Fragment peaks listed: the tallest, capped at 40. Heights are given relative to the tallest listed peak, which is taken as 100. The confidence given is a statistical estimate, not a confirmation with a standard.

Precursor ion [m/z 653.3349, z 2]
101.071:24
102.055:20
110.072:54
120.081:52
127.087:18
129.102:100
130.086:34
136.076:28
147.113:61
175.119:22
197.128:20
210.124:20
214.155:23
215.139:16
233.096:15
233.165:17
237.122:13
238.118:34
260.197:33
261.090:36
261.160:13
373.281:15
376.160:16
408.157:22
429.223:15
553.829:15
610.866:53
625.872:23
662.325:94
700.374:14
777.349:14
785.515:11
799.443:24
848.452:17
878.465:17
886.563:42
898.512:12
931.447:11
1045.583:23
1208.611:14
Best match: PM[+31.9898]FVVNTNVPR 90%
Mods: dioxidation on M2; Elemental formula: C57H92N16O17S; Explained intensity: 21%; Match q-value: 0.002
Explained peaks: 175.119 [y1], 700.374 [y6], 799.443 [y7], 898.512 [y8], 1045.583 [y9], 1208.611 [y10], 261.090 [b2], 408.157 [b3], 233.096 [a2], 120.081 [imm. F]

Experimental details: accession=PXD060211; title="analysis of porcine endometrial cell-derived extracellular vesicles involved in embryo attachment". The sample material stems from Sus scrofa domesticus. The peptides come from proteins digested with trypsin. The instrument was Q Exactive.